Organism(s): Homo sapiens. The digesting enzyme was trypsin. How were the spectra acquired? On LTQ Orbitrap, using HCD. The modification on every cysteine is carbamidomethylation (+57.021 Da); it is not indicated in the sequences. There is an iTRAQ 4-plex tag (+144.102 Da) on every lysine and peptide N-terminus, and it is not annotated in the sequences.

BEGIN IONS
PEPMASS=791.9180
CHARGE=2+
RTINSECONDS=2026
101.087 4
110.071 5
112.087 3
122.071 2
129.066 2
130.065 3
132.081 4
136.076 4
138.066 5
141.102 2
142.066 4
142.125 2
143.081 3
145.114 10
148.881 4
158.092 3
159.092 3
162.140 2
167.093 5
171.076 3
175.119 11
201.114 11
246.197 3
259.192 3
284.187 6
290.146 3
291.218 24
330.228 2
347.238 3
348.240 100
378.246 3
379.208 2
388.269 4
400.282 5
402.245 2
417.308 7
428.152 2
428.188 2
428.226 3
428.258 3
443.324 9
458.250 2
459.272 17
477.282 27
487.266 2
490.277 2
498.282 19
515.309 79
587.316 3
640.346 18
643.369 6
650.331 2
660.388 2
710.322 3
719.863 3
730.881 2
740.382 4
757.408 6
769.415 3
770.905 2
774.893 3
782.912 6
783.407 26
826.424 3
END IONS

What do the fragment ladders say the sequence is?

Charge 2+ and m/z 791.9180 put the neutral mass of the precursor at 1581.821 Da.

y ladder as read from the C-terminus, with water plus a proton (19.018) as the base:
y1 291.218: +272.200 = K(+144.10)
y2 348.240: +57.022 = G
y3 477.282: +129.042 = E
y4 640.346: +163.064 = Y
y5 826.424: +186.078 = W
Remainder from the last y ion to MH+: 756.40 = a gap of unknown composition

b series read N-terminus first; origin at a proton (1.007):
b2 400.282: +399.275 = a mass that would fit R + V, after taking off the terminal +144.10
b3 515.309: +115.027 = D
b4 643.369: +128.060 = Q
b5 757.408: +114.039 = N

The steps fix {399.275}DQNWYEGK, where a mass stands for residues that they leave open.

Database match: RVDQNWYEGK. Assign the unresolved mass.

399.275 = [+144.1021]-RV (calculated 399.272)
Its calculated mass is 1581.814 Da, and the precursor gives 1581.821.

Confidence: almost certain, 99%
Fragment matches: 112.087 = imm R-17, 136.076 = imm Y, 159.092 = imm W, 291.218 = y1, 330.228 = y2-18, 348.240 = y2, 379.208 = b5^2, 400.282 = b2, 459.272 = y3-18, 477.282 = y3, 498.282 = b3-17, 515.309 = b3, 640.346 = y4, 643.369 = b4, 740.382 = b5-17, 757.408 = b5, 782.912 = prec-18^2, 783.407 = prec-17^2, 826.424 = y5